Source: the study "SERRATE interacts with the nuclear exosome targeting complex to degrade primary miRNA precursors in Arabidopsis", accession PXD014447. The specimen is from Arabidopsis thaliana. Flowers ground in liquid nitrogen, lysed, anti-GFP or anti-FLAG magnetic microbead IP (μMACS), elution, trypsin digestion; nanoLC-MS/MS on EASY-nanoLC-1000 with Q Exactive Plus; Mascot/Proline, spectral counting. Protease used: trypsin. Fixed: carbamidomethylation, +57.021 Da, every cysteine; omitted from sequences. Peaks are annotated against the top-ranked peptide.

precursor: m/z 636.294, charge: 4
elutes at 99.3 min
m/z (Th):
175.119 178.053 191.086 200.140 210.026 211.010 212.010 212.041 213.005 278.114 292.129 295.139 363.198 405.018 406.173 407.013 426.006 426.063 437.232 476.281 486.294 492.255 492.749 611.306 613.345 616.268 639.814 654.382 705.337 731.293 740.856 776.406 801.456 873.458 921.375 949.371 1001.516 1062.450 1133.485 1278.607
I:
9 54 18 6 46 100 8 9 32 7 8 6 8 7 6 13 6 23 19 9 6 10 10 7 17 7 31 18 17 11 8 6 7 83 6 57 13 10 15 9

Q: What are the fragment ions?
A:
mz,ion
175.119,y1
363.198,y3
476.281,y4
613.345,y5
776.406,y6
873.458,y7
437.232,y7^2
1001.516,y8
611.306,y10^2
1278.607,y11
639.814,y11^2
705.337,y12^2
740.856,y13^2
949.371,b9
1062.450,b10
1133.485,b11
492.255,y8-18^2
492.749,y8-17^2
191.086,a2
921.375,a9
278.114,GGY internal
292.129,YQ internal
406.173,GGYQ internal

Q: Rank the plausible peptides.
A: SMDGARDSEIAMGGYQPYHLSTR
Probability correct: 99%

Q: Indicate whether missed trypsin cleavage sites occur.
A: It contains 1, located after R6.